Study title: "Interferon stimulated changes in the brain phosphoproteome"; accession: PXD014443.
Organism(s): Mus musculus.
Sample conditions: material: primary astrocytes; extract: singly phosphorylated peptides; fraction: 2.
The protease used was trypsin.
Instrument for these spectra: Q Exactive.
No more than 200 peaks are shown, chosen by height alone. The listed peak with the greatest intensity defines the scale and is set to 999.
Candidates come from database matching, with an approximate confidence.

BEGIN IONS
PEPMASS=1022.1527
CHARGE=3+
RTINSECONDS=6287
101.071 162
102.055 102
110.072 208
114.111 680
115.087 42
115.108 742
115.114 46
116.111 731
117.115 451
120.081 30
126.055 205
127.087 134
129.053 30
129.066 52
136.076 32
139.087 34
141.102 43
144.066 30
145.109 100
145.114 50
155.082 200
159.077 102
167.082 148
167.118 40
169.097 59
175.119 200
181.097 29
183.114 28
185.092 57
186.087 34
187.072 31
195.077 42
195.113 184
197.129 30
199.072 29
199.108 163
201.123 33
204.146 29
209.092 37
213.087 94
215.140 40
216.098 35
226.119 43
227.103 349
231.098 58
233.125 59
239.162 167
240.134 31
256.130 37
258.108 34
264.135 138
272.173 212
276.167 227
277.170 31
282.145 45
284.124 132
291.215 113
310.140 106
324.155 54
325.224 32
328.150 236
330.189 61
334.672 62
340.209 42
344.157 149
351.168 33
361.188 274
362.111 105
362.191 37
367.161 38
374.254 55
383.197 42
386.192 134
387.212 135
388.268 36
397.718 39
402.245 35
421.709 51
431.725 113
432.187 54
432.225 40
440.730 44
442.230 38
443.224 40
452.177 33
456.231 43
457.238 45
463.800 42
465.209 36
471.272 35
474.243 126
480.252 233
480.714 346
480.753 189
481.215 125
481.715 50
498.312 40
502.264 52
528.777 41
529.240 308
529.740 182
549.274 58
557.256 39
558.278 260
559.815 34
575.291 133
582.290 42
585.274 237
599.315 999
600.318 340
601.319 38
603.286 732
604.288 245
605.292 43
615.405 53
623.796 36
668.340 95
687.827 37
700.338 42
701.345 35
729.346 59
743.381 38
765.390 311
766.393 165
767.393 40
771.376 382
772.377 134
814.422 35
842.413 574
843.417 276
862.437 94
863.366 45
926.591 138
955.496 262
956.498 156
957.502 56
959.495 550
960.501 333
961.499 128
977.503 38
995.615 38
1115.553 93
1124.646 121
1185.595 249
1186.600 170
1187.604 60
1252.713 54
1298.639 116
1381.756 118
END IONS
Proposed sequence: (itraq4)-GQGSEPAAITGGQVGPETPEPPPS(ph)PPETR - 99%
Calculated monoisotopic mass: 3063.4308 Da; Mass error: +1.8 ppm; Matched intensity: 78%; Backbone bonds with an ion: 16 of 28; From protein: EH domain-binding protein 1-like protein 1 (Ehbp1l1, Q99MS7); Location: 261-289; Protein's organism: Mus musculus
Labelled peaks:
101.07: Q immonium
102.06: E immonium
114.11: tag reporter
115.11: tag reporter
115.11: tag reporter
116.11: tag reporter
117.12: tag reporter
127.09: internal GP-28
141.10: internal PA-28
145.11: tag ion
155.08: internal GP
159.08: internal TG
167.12: internal PP-28
169.10: internal PA
175.12: y1
181.10: internal TP-18
186.09: internal QG
195.11: internal PP
197.13: internal IT-18
199.11: internal TP
209.09: internal EP-18
213.09: internal ET-18
215.14: internal IT
216.10: internal TGG
227.10: internal EP
231.10: internal ET
240.13: internal PAA
276.17: y2
277.17: y2 13C
284.12: internal GPE
310.14: internal PET-18
324.16: internal PEP
328.15: internal PET
330.19: b2
334.67: y6-98^2+
344.16: internal TGGQ
362.11: internal PPS(ph)
383.20: y7-98^2+
387.21: b3
431.73: y8-98^2+
432.19: y7^2+
432.23: y8-98^2+ 13C
456.23: b4-18
474.24: b4
480.25: y9-98^2+
480.71: y8^2+
480.75: y9-98^2+ 13C
481.22: y8^2+ 13C
481.72: y8^2+ 13C2
502.26: y4
529.24: y9^2+
529.74: y9^2+ 13C
575.29: a5
582.29: y5-17
585.27: b5-18
599.32: y5
600.32: y5 13C
601.32: y5 13C2
603.29: b5
604.29: b5 13C
605.29: b5 13C2
668.34: y6-98
700.34: b6
701.35: b6 13C
743.38: a7
765.39: y7-98
766.39: y7-98 13C
767.39: y7-98 13C2
771.38: b7
772.38: b7 13C
814.42: a8
842.41: b8
843.42: b8 13C
862.44: y8-98
863.37: y7
955.50: b9
956.50: b9 13C
957.50: b9 13C2
959.50: y9-98
960.50: y9-98 13C
961.50: y9-98 13C2
1185.60: y11-98
1186.60: y11-98 13C
1187.60: y11-98 13C2
1298.64: b13